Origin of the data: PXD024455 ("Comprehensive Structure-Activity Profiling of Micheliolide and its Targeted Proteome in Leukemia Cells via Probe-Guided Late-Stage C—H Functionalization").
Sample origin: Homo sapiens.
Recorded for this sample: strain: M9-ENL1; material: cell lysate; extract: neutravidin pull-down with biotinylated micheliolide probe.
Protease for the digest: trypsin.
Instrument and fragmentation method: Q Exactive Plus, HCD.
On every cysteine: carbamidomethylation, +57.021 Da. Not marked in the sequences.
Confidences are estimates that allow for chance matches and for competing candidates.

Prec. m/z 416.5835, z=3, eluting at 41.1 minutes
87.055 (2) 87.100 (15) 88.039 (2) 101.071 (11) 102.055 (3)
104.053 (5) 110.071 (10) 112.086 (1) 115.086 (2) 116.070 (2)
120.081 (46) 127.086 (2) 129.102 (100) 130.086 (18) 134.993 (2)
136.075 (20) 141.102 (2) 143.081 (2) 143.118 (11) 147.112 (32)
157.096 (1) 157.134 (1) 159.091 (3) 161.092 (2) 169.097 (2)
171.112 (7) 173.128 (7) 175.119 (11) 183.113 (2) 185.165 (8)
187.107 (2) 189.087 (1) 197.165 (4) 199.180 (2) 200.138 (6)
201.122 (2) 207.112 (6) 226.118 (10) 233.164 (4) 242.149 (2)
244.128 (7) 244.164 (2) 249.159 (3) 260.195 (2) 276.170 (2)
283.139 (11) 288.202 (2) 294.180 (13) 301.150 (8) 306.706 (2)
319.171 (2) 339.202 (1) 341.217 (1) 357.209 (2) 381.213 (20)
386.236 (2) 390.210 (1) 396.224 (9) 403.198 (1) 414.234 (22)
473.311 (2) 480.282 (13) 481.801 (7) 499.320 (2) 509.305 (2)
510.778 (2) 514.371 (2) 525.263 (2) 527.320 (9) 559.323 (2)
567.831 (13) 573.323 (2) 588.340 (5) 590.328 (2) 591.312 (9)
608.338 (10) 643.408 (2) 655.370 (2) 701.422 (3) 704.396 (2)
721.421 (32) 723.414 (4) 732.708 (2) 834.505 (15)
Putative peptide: LGDKILQVSFK - 99%
PTMs: none
Elemental formula: C58H98N14O16
Error: +0.1 ppm
Backbone bonds with an ion: 10 of 10
Source protein: ELAV-like protein 1 (ELAVL1, Q15717)
Position in protein: 310-320
Stretches of unproven order: none
Peak annotations: 147.112 is y1, 294.180 is y2, 381.213 is y3, 480.282 is y4, 608.338 is y5, 721.421 is y6, 834.505 is y7, 481.801 is y8(2+), 567.831 is y10(2+), 171.112 is b2, 414.234 is b4, 527.320 is b5, 129.102 is y1-18, 130.086 is y1-17, 276.170 is y2-18, 590.328 is y5-18, 591.312 is y5-17, 704.396 is y6-17, 559.323 is y10-17(2+), 396.224 is b4-18, 509.305 is b5-18, 143.118 is a2, 386.236 is a4, 499.320 is a5, 169.097 is int. VS-18, 187.107 is int. VS, 242.149 is int. LQ, 244.128 is int. DK, 301.150 is int. GDK, 341.217 is int. LQV, 357.209 is int. DKI, 88.039 is immonium D, 101.071 is immonium Q, 120.081 is immonium F